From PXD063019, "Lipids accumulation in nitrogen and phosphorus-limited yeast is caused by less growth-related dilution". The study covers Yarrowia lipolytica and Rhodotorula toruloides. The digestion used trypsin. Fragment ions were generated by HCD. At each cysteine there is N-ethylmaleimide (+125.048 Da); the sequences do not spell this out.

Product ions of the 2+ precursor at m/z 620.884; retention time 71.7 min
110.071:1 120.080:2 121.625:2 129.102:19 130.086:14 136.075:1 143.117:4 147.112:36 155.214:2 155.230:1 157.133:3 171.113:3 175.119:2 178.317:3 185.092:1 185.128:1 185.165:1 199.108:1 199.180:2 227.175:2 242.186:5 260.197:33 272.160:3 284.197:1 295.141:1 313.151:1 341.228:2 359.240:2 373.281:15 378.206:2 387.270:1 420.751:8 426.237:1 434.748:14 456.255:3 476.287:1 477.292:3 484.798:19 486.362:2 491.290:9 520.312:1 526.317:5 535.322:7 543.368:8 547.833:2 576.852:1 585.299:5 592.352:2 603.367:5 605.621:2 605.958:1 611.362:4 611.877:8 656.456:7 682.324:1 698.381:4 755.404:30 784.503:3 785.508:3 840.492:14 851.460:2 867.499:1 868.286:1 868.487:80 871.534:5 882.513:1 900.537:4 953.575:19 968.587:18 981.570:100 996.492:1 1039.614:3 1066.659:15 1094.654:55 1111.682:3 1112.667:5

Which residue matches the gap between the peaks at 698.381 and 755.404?
Gap 57.023: glycine (G), residue mass 57.021.

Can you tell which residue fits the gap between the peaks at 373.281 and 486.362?
That is a gap of 113.081, so it matches leucine or isoleucine (L/I) (residue mass 113.084).

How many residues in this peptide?
Number of residues: 11.

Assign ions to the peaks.
147.112 y1, 260.197 y2, 373.281 y3, 486.362 y4, 785.508 y7, 900.537 y8, 185.128 b2, 341.228 b3, 456.255 b4, 585.299 b5, 698.381 b6, 755.404 b7, 378.206 b7 2+, 868.487 b8, 434.748 b8 2+, 981.570 b9, 491.290 b9 2+, 1094.654 b10, 547.833 b10 2+, 129.102 y1-H2O, 130.086 y1-NH3, 242.186 y2-H2O, 1039.614 y9-NH3, 520.312 y9-NH3 2+, 576.852 y10-NH3 2+, 851.460 b8-NH3, 426.237 b8-NH3 2+, 157.133 a2, 840.492 a8, 953.575 a9, 1066.659 a10, 611.877 precursor-H2O 2+, 199.180 internal IL-CO, 227.175 internal IL, 284.197 internal LGI

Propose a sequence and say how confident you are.
ALRDELGILLK
Confidence: 99%
Likely co-fragmented peptide: GLTPSQIGVVLR (2+), giving 171.113 b2, 175.119 y1, 272.160 b3, 387.270 y3, 784.503 y7, 871.534 y8, 968.587 y9